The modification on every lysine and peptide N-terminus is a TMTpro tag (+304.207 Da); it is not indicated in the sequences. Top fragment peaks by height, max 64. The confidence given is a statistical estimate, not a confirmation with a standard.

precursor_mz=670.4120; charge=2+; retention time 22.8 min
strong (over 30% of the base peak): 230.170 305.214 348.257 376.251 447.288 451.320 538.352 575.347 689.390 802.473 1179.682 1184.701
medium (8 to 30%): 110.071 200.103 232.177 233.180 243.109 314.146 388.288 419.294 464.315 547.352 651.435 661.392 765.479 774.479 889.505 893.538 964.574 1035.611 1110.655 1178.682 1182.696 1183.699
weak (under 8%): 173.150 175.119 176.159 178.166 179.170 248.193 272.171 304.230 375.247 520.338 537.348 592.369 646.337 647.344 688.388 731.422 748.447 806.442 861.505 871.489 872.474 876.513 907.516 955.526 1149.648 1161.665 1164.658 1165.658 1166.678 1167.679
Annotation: 200.103 AQ internal | 243.109 QN internal | 305.214 cleaved tag | 314.146 AQN internal | 348.257 a1 | 376.251 b1 | 419.294 a2 | 447.288 b2 | 451.320 y1 | 520.338 y2-H2O | 538.352 y2 | 547.352 a3 | 575.347 b3 | 651.435 y3 | 661.392 a4 | 689.390 b4 | 748.447 y4-NH3 | 765.479 y4 | 774.479 a5 | 802.473 b5 | 861.505 a6 | 871.489 b6-H2O | 872.474 b6-NH3 | 876.513 y5-NH3 | 889.505 b6 | 893.538 y5 | 964.574 y6
Possible peptides:
- AAQNISK - confident
Calculated mass: 1338.8116 Da
Precursor error: -1.6 ppm
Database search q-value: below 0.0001
Species: Homo sapiens

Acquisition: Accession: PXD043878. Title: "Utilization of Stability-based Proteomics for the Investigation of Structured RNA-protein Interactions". Species of origin: Homo sapiens. Sample details: strain: LNCaP; material: nuclear lysate. The proteins had been digested by trypsin. Instrument = Orbitrap Exploris 480; fragmentation = HCD.